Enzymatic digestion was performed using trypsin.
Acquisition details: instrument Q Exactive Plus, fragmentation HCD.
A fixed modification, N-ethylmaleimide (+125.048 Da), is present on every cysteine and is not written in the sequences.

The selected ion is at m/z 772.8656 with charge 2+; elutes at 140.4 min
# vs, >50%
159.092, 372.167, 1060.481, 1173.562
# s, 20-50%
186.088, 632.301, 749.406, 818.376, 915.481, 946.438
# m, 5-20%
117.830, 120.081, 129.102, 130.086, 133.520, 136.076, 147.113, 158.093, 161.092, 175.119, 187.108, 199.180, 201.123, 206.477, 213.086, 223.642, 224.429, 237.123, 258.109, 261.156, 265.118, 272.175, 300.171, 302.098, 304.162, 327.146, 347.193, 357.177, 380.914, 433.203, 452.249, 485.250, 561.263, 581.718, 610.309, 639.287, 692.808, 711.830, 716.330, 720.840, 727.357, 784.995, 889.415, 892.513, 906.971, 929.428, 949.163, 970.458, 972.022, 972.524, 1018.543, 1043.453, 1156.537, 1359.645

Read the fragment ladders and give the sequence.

The precursor ion (m/z 772.8656, charge 2+) has a neutral mass of 1543.717 Da.

y fragments, read from the C-terminus, starting with one water and one proton (19.018):
y1 175.119: +156.101 = R
y2 304.162: +129.043 = E
y3 433.203: +129.041 = E
y4 561.263: +128.060 = Q
y5 632.301: +71.038 = A
y6 818.376: +186.075 = W
y7 889.415: +71.039 = A
y8 946.438: +57.023 = G
y9 1060.481: +114.043 = N
y10 1173.562: +113.081 = L/I
y11 1359.645: +186.083 = W
Delta mass, final y ion to intact peptide (MH+): 185.08 = a mass that would fit A + N, or G + Q

b ladder, read from the N-terminal end, beginning with a proton (1.007):
b2 186.088: +185.081 = a mass that would fit A + N, or G + Q
b3 372.167: +186.079 = W
b4 485.250: +113.083 = L/I
b ion 727.357: +242.107 = a mass that would fit E + L/I, or N + Q

These steps get as far as <185.081>WLNGAWAQEER, leaving the gaps open. Read L as L or I.

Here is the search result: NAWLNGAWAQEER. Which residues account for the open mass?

NA weighs 185.080, for the gap of 185.081.
Its calculated mass is 1543.717 Da, and the precursor gives 1543.717.

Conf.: 0.99
Fragment annotation: a2+ = 158.09, W immonium = 159.09, y1+ = 175.12, b2+ = 186.09, internal QE = 258.11, internal WL-CO = 272.18, internal WL = 300.17, y2+ = 304.16, b3+ = 372.17, y3+ = 433.20, b4+ = 485.25, y4+ = 561.26, y5+ = 632.30, b6-NH3+ = 639.29, b7+ = 727.36, y6+ = 818.38, y7+ = 889.42, y8+ = 946.44, y9-NH3+ = 1043.45, y9+ = 1060.48, y10-NH3+ = 1156.54, y10+ = 1173.56, y11+ = 1359.65